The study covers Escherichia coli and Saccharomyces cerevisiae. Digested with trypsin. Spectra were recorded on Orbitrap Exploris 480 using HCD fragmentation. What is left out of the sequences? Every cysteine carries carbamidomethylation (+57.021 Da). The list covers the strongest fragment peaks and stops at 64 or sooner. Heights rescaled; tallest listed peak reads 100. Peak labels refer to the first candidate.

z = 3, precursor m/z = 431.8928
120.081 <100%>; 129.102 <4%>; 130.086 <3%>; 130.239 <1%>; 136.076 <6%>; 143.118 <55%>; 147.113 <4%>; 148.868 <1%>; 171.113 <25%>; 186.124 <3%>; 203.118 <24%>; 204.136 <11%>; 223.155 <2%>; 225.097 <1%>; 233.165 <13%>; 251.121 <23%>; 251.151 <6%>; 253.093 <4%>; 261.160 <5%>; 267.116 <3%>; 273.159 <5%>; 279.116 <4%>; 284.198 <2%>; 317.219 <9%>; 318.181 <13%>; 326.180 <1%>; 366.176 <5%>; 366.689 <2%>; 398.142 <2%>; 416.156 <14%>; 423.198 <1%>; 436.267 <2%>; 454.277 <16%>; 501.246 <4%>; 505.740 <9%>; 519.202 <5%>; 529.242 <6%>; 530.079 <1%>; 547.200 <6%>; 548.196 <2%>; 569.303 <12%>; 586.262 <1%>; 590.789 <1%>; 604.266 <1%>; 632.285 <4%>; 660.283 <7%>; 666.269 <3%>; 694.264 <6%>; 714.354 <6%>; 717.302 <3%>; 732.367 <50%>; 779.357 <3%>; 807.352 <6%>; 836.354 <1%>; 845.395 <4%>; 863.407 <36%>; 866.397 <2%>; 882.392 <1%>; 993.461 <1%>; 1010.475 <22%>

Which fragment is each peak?
120.081: immonium F; 129.102: y1-18; 130.086: y1-17; 136.076: immonium Y; 143.118: a2; 147.113: y1; 171.113: b2; 186.124: y2-18; 204.136: y2; 223.155: internal-HL-28; 225.097: internal-DH-28; 233.165: internal-LF-28; 251.121: internal-FM-28; 251.151: internal-HL; 253.093: internal-DH; 261.160: internal-LF; 279.116: internal-FM; 284.198: b3; 317.219: y3; 318.181: internal-GLF; 366.176: internal-DHL; 366.689: y6^2; 416.156: internal-YDH; 423.198: y7-18^2; 436.267: y4-18; 454.277: y4; 505.740: y8^2; 529.242: internal-YDHL; 547.200: internal-MYDH; 569.303: y5; 590.789: y10^2; 714.354: y6-18; 732.367: y6; 845.395: y7-18; 863.407: y7; 1010.475: y8

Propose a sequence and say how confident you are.
1. IGLFMYDHLGK 0.99

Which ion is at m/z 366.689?
The peak at m/z 366.689 is the ion y6^2, which here means the last 6 residues (YDHLGK), charge 2+.

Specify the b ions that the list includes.
b2 and b3.

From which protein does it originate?
Aerobic glycerol-3-phosphate dehydrogenase (glpD, P13035, Escherichia coli), residues 103 to 113.